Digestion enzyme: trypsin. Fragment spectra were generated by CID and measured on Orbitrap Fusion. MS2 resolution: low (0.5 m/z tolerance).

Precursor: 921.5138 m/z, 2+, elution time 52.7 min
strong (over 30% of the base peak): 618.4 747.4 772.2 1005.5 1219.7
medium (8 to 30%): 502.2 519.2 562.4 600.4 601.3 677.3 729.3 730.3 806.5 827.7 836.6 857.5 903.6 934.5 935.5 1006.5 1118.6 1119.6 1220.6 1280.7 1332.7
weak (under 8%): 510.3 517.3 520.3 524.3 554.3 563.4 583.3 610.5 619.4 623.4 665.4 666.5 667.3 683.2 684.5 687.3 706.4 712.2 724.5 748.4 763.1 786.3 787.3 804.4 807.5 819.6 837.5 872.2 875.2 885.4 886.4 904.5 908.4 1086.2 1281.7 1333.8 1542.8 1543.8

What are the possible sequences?
#1 VAEPLITLAKEDSVSNR	confident

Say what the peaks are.
510.3 [b5] | 562.4 [y5] | 563.4 [y5 13C] | 610.5 [y11^2+] | 623.4 [b6] | 677.3 [y6] | 706.4 [b7-H2O] | 724.5 [b7] | 772.2 [y14^2+] | 806.5 [y7] | 807.5 [y7 13C] | 819.6 [b8-H2O] | 827.7 [y15-H2O^2+] | 836.6 [y15^2+] | 837.5 [b8] | 872.2 [y16^2+] | 934.5 [y8] | 935.5 [y8 13C] | 1005.5 [y9] | 1006.5 [y9 13C] | 1118.6 [y10] | 1119.6 [y10 13C] | 1219.7 [y11] | 1220.6 [y11 13C] | 1280.7 [b12] | 1281.7 [b12 13C] | 1332.7 [y12] | 1333.8 [y12 13C] | 1542.8 [y14] | 1543.8 [y14 13C]

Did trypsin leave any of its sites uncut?
Yes, 1; the enzyme did not cut after K10.

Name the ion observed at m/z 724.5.
That peak, m/z 724.5, is b7: the first 7 residues (VAEPLIT), charge 1+.

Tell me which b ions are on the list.
b5, b6, b7, b8 and b12.